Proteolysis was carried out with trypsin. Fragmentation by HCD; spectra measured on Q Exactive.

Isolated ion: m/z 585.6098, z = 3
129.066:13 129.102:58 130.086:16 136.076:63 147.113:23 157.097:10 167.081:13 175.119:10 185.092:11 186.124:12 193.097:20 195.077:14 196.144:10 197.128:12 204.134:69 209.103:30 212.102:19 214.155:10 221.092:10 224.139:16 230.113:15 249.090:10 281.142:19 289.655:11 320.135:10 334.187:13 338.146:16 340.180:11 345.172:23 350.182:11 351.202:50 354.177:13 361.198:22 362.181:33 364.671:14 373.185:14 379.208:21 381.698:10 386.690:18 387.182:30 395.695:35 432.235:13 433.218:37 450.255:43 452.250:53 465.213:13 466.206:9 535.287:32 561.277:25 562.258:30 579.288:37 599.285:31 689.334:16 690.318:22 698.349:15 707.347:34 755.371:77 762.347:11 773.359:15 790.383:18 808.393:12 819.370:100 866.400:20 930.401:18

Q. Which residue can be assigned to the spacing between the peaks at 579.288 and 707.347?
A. The residue mass of glutamine (Q) is 128.059, which matches the gap of 128.059.

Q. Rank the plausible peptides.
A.
#1 QLHAEQTQGYM[Oxidation]TFGK - confident, 99%

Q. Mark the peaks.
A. 129.102 is y1-H2O, 130.086 is y1-NH3, 136.076 is immonium Y, 147.113 is y1, 186.124 is y2-H2O, 193.097 is internal GY-CO, 204.134 is y2, 209.103 is internal HA, 212.102 is internal QT-H2O, 214.155 is a2, 221.092 is internal GY, 224.139 is b2-H2O, 230.113 is internal QT, 249.090 is internal M[Oxidation]T, 281.142 is b5-H2O^2, 320.135 is internal HAE-H2O, 338.146 is internal HAE, 345.172 is b6-H2O^2, 351.202 is y3, 354.177 is b6^2, 361.198 is b3-H2O, 362.181 is b3-NH3, 379.208 is b3, 395.695 is b7-H2O^2, 432.235 is b4-H2O, 433.218 is b4-NH3, 452.250 is y4, 465.213 is y8-H2O^2, 466.206 is internal HAEQ, 535.287 is y5-CH4SO, 561.277 is b5-H2O, 562.258 is b5-NH3, 579.288 is b5, 599.285 is y5, 689.334 is b6-H2O, 690.318 is b6-NH3, 698.349 is y6-CH4SO, 707.347 is b6, 755.371 is y7-CH4SO, 762.347 is y6, 790.383 is b7-H2O, 808.393 is b7, 819.370 is y7, 930.401 is y8-NH3

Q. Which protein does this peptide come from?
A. Extracellular solute-binding protein (VSAL_I1534, B6ELB6), residues 103 to 117.

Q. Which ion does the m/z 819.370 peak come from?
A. m/z 819.370 is due to y7, that is, the last 7 residues (GYMTFGK), charge 1+.

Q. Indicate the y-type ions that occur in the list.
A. y1, y2, y3, y4, y5, y6 and y7.